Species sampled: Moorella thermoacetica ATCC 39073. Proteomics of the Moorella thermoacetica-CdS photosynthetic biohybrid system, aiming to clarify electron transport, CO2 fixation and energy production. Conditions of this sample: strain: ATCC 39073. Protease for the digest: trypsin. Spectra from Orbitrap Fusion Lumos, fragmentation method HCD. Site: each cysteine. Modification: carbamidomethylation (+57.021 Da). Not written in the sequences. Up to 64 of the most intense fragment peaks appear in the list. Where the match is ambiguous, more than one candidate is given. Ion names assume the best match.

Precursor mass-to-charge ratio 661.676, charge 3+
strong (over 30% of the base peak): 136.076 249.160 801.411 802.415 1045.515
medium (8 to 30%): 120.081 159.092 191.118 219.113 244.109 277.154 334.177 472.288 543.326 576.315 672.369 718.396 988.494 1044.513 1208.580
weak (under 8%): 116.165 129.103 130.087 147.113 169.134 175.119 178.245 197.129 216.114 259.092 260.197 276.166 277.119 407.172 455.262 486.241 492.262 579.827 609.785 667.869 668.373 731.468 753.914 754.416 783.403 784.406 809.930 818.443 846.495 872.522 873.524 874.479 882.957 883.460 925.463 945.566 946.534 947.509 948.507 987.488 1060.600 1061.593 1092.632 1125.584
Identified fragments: 120.081 (imm. F); 129.103 (y1-H2O); 130.087 (y1-NH3); 147.113 (y1); 191.118 (a2); 219.113 (b2); 260.197 (y2); 667.869 (y12++); 668.373 (y12++ iso1); 718.396 (y13++); 731.468 (y6); 753.914 (y14++); 754.416 (y14++ iso1); 809.930 (y15-NH3++); 818.443 (y15++); 846.495 (y7); 882.957 (y16++); 883.460 (y16++ iso1); 945.566 (y8); 1092.632 (y9)
Plausible peptides: {"AFEEATGGQFVDKETLLK": 0.99}
Molecular formula: C89H139N21O30
Monoisotopic mass: 1981.9997 Da
Explained intensity: 20%
Bonds covered: 11 of 17
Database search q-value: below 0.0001
Order taken from the database: A1-F2, G7-Q9, K13-L16
Further peaks fit a co-eluting peptide: LYGWEEAPVTR (2+), giving 175.119 (y1); 276.166 (y2); 277.154 (b2); 334.177 (b3); 472.288 (y4); 543.326 (y5); 672.369 (y6); 801.411 (y7); 987.488 (y8); 1044.513 (y9)